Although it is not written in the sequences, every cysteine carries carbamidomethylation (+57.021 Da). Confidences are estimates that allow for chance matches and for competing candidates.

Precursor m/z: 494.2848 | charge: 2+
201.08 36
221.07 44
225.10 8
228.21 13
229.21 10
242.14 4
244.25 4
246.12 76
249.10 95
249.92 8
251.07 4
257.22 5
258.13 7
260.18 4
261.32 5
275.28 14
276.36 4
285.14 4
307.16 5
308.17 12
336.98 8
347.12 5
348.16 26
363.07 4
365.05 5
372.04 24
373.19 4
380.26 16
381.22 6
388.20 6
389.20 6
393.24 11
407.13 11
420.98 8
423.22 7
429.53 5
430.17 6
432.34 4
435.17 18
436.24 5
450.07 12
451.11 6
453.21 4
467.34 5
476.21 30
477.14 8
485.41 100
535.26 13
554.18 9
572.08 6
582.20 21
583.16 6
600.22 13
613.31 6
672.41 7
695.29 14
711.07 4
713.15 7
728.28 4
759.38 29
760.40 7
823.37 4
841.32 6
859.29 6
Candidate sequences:
1. EVSHFIKK | 99%
PTMs: none
Theoretical neutral mass: 986.5549 Da
Matched intensity: 38%
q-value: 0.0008
Species: Bacillus subtilis
Observed mass: 986.555 Da
Fragment matches: {"a2": 201.08, "y2-H2O": 257.22, "y2-NH3": 258.13, "y2": 275.28, "y6(2+)": 380.26, "y3": 388.20, "b4-H2O": 435.17, "b4-H2O isotope": 436.24, "b4": 453.21, "parent-H2O(2+)": 485.41, "y4": 535.26, "b5-H2O": 582.20, "b5-H2O isotope": 583.16, "b5": 600.22, "y5": 672.41, "b6-H2O": 695.29, "y6": 759.38, "y6 isotope": 760.40, "b7-H2O": 823.37, "b7": 841.32}

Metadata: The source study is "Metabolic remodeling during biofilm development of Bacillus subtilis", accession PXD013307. The sample comes from Bacillus subtilis subsp. subtilis NCIB 3610 = ATCC 6051 = DSM 10. The sample: strain: NCIB 3610; material: pellicle biofilm cells; time: 28 h. The protein sample was treated with trypsin for digestion. Peptides were fragmented with HCD. Fragments were measured at unit resolution, so match them within 0.5 m/z.